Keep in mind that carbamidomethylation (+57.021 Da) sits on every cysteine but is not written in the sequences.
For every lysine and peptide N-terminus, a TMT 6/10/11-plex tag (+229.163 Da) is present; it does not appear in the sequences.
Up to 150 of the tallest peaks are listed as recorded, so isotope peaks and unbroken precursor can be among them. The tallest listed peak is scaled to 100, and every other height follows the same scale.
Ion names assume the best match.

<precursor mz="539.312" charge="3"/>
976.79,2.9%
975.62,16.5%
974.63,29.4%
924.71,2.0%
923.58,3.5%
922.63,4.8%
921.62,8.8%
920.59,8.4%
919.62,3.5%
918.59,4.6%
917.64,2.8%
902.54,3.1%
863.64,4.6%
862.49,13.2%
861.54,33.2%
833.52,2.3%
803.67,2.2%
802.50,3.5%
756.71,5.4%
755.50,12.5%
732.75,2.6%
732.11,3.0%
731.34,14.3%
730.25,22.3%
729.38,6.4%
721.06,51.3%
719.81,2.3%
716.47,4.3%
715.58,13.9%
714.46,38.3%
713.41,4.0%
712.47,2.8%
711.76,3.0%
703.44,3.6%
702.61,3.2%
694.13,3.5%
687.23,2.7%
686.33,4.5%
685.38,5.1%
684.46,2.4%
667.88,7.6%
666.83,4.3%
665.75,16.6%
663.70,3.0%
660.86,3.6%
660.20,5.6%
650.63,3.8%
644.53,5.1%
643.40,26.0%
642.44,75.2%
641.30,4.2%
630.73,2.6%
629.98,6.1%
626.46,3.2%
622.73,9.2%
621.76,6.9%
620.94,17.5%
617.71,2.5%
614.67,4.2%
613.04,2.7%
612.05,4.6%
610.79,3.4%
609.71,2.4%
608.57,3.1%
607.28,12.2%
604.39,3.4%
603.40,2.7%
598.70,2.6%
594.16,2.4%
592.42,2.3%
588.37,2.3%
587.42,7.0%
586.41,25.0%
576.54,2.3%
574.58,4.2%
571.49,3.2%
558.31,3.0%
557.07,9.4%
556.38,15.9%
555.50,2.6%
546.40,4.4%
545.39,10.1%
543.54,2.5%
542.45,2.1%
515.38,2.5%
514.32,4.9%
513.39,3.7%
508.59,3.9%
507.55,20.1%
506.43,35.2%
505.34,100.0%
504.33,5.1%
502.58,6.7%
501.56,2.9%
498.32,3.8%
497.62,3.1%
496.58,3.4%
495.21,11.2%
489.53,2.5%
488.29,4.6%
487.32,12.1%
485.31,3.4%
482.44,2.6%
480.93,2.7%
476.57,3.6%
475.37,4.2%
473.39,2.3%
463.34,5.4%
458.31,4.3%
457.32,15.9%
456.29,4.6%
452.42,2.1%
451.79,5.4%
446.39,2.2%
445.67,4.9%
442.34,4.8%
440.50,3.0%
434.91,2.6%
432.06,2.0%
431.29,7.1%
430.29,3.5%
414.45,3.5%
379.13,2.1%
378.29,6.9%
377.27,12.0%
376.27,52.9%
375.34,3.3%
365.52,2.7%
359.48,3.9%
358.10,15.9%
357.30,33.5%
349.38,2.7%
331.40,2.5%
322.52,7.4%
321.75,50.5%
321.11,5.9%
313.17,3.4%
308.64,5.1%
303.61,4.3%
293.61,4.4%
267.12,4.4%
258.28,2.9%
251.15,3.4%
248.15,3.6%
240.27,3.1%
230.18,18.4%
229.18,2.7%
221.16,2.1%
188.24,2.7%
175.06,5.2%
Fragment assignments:
mz,ion
376.27,y1
505.34,y2
642.44,y3
321.75,y3++
755.50,y4
902.54,y5
457.32,b2
586.41,b3
714.46,b4
861.54,b5
974.63,b6
556.38,b7++
487.32,y2-H2O
620.94,b8++ or y8-H2O++
377.27,y1 iso1
458.31,b2 iso1
506.43,y2 iso1
587.42,b3 iso1
643.40,y3 iso1
715.58,b4 iso1
862.49,b5 iso1
975.62,b6 iso1
Candidate: QVEQFLHEK
Reliability: 99%
Elemental formula: C68[13C]8H120N16[15N]2O20 | Calculated mass: 1614.9135 Da | Intensity explained: 47% | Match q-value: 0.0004 | Organism: Pelagomonas calceolata | Order not fixed by the main ion series: Q1-V2

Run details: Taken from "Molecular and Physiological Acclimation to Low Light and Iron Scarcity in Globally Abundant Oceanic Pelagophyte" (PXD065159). Organism: Pelagomonas calceolata. Experimental condition: strain: CCMP1756; material: cells; medium: Aquil synthetic seawater; mixed conditions: iron replete, deplete and resupply at high and low light, day and night, plus pooled reference; fraction: 9. The proteins had been digested by trypsin. Mass spectrometer LTQ Orbitrap Velos, fragmentation CID. Fragment masses are of low resolution, good to about 0.5 m/z.